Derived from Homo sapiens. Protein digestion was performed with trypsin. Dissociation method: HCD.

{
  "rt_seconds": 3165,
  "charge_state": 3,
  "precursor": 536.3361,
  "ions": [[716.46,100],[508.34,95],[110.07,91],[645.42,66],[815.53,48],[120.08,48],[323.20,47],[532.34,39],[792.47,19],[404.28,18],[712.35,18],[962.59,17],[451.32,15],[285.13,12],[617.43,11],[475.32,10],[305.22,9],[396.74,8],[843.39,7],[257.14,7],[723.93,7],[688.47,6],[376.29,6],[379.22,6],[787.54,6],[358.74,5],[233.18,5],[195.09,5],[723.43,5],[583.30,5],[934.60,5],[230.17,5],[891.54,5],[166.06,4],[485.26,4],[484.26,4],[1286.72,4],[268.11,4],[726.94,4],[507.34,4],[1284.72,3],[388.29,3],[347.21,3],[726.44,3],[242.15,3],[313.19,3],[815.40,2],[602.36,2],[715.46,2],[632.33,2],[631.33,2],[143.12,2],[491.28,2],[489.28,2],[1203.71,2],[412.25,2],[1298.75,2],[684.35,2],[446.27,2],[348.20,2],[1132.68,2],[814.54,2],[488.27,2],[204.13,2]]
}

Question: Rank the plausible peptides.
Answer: {"[+304.2071]-VAGLAVFHGK[+304.2071]": "99%"}

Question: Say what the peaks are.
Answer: 716.46 -> b5 | 508.34 -> y2 | 110.07 -> imm(H) | 645.42 -> b4 | 815.53 -> b6 | 120.08 -> imm(F) | 323.20 -> y3++ | 532.34 -> b3 | 792.47 -> y4 | 404.28 -> b1 | 962.59 -> b7 | 451.32 -> y1 | 285.13 -> int FH | 617.43 -> a4 | 475.32 -> b2 | 305.22 -> whole tag | 396.74 -> y4++ | 257.14 -> int FH-CO | 688.47 -> a5 | 376.29 -> a1 | 787.54 -> a6 | 195.09 -> int HG | 934.60 -> a7 | 891.54 -> y5 | 242.15 -> int AGL | 313.19 -> int AGLA | 602.36 -> y9++ | 1203.71 -> y9 | 446.27 -> y5++ | 1132.68 -> y8

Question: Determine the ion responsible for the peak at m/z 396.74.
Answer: The annotation at m/z 396.74 is y4++, which stands for the last 4 residues (FHGK), charge 2+.

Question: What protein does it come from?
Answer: E3 ubiquitin-protein ligase NEDD4-like (NEDD4L, Q96PU5), residues 716 to 725.

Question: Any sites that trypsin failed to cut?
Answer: The peptide contains none.

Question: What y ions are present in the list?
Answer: y1, y2, y3, y4, y5, y8 and y9.